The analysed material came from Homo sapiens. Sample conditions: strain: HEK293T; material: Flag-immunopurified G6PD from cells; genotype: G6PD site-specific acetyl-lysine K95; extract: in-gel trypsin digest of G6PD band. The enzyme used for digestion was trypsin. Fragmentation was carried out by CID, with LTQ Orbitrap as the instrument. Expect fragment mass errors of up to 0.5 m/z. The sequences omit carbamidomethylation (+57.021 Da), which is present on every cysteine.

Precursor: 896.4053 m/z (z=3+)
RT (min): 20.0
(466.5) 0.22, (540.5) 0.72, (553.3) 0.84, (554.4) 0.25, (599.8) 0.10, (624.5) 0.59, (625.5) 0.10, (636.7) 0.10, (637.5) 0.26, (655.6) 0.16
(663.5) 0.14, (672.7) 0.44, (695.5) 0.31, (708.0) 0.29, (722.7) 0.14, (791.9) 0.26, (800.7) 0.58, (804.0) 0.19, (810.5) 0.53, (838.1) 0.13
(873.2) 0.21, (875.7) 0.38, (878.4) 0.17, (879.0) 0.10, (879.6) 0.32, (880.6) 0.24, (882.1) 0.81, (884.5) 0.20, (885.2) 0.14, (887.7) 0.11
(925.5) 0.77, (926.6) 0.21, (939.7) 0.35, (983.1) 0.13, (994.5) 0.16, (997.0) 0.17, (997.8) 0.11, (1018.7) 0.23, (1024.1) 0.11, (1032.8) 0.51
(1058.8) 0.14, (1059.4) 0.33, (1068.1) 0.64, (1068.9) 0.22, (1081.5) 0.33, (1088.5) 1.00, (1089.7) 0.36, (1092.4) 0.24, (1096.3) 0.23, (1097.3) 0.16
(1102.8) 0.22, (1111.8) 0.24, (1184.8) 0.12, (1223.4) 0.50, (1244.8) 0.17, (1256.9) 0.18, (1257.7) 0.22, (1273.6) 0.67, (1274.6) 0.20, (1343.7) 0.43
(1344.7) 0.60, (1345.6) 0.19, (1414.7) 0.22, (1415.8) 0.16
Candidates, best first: {"LEDFFARN[Deamidated]SYVAGQYDDAASYQR": "85%", "LEDFFAR[Deamidated]NSYVAGQYDDAASYQR": "10%"}
Theoretical neutral mass: 2686.1936 Da; Neutral mass: 2686.194 Da
What each peak is for the leading candidate:
(466.5) 0.22 none, (540.5) 0.72 none, (553.3) 0.84 y4+, (554.4) 0.25 y4+ isotope, (599.8) 0.10 none, (624.5) 0.59 y5+, (625.5) 0.10 y5+ isotope, (636.7) 0.10 none, (637.5) 0.26 y11++, (655.6) 0.16 none
(663.5) 0.14 b11-H2O++, (672.7) 0.44 b11++ or y12++, (695.5) 0.31 y6+, (708.0) 0.29 b12++, (722.7) 0.14 none, (791.9) 0.26 none, (800.7) 0.58 b14++, (804.0) 0.19 y14++, (810.5) 0.53 y7+, (838.1) 0.13 none
(873.2) 0.21 none, (875.7) 0.38 none, (878.4) 0.17 none, (879.0) 0.10 none, (879.6) 0.32 b7+, (880.6) 0.24 none, (882.1) 0.81 b15++, (884.5) 0.20 none, (885.2) 0.14 none, (887.7) 0.11 none
(925.5) 0.77 y8+, (926.6) 0.21 y8+ isotope, (939.7) 0.35 b16++, (983.1) 0.13 y17++, (994.5) 0.16 b8+, (997.0) 0.17 b17++, (997.8) 0.11 none, (1018.7) 0.23 y18++, (1024.1) 0.11 none, (1032.8) 0.51 b18++
(1058.8) 0.14 none, (1059.4) 0.33 none, (1068.1) 0.64 b19++, (1068.9) 0.22 none, (1081.5) 0.33 b9+, (1088.5) 1.00 y9+, (1089.7) 0.36 y9+ isotope, (1092.4) 0.24 y19++, (1096.3) 0.23 none, (1097.3) 0.16 none
(1102.8) 0.22 b20-H2O++, (1111.8) 0.24 b20++, (1184.8) 0.12 none, (1223.4) 0.50 y21++, (1244.8) 0.17 b10+, (1256.9) 0.18 none, (1257.7) 0.22 none, (1273.6) 0.67 y11+, (1274.6) 0.20 y11+ isotope, (1343.7) 0.43 b11+
(1344.7) 0.60 y12+, (1345.6) 0.19 y12+ isotope, (1414.7) 0.22 b12+, (1415.8) 0.16 b12+ isotope